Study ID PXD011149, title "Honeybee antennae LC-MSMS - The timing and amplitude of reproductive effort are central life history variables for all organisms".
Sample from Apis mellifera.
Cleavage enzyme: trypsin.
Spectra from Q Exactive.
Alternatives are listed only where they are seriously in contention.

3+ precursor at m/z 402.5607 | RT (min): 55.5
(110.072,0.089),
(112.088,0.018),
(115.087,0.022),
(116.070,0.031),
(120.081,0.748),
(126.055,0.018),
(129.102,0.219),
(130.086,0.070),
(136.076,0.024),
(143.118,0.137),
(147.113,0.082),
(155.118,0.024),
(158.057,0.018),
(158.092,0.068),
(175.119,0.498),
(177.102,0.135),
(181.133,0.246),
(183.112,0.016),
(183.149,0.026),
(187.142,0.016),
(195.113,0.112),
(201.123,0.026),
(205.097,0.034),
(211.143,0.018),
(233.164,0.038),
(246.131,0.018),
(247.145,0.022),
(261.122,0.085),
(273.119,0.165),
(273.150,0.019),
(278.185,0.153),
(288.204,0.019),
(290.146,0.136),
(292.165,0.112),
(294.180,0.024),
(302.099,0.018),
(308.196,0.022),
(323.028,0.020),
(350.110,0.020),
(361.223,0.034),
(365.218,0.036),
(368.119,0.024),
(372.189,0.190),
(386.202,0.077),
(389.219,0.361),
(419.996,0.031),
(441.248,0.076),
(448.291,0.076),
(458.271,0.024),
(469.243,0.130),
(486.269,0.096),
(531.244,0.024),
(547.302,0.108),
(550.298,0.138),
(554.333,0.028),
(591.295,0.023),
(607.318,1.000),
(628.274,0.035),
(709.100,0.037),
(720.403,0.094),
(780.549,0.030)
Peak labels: y5 = 607.318; imm. F = 120.081; y1 = 175.119; b3 = 389.219; b3-NH3 = 372.189; y2-NH3 = 273.119; y4 = 550.298; y2 = 290.146; int(GF-CO) = 177.102; b4-NH3 = 469.243; b2 = 292.165; b3 2+ = 195.113; b4 = 486.269; y6 = 720.403; int(YP) = 261.122; y3-NH3 = 386.202; y1-NH3 = 158.092; int(PPLG) = 365.218; a3 = 361.223; int(GF) = 205.097; int(PL-CO) = 183.149; imm. Y = 136.076; int(PPL) = 308.196; int(PL) = 211.143; imm. R-NH3 = 112.088
First choice: KYPPLGFLDR
ID confidence: confident
Modifications: none; Cleavages seen: 7 of 9